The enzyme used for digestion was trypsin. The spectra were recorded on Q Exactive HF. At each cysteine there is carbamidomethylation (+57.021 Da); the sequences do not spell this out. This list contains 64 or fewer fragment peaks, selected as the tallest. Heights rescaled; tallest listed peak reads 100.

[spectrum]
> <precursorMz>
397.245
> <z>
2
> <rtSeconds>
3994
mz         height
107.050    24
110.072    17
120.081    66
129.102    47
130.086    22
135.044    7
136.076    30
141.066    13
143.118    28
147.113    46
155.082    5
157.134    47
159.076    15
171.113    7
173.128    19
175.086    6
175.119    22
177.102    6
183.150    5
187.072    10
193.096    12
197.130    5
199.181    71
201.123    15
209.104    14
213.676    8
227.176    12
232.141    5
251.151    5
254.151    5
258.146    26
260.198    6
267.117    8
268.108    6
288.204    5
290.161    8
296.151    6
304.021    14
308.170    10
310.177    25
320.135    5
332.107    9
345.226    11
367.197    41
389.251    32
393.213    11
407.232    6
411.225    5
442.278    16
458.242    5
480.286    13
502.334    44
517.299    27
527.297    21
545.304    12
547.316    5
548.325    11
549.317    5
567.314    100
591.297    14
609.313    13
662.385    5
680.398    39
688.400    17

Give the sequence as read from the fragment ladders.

The precursor m/z of 397.245 at charge 2+ translates to a neutral mass of 792.475 Da.

y ladder, read from the C-terminal end, beginning with water plus a proton (19.018):
y1 147.113: +128.095 = K
y2 310.177: +163.064 = Y
y3 367.197: +57.020 = G
y4 480.286: +113.089 = L/I
y5 567.314: +87.028 = S
y6 680.398: +113.084 = L/I
Gap from the last y ion to MH+: 113.08 = L/I

The matching peptide is LLSLGYK; 792.475 Da is its calculated mass. The ladders do not distinguish L from I.

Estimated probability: 99%
Assignments: 147.113 (y1); 310.177 (y2); 367.197 (y3); 480.286 (y4); 567.314 (y5); 680.398 (y6); 227.176 (b2); 129.102 (y1-H2O); 130.086 (y1-NH3); 662.385 (y6-H2O); 199.181 (a2); 258.146 (SLG internal); 136.076 (immonium Y)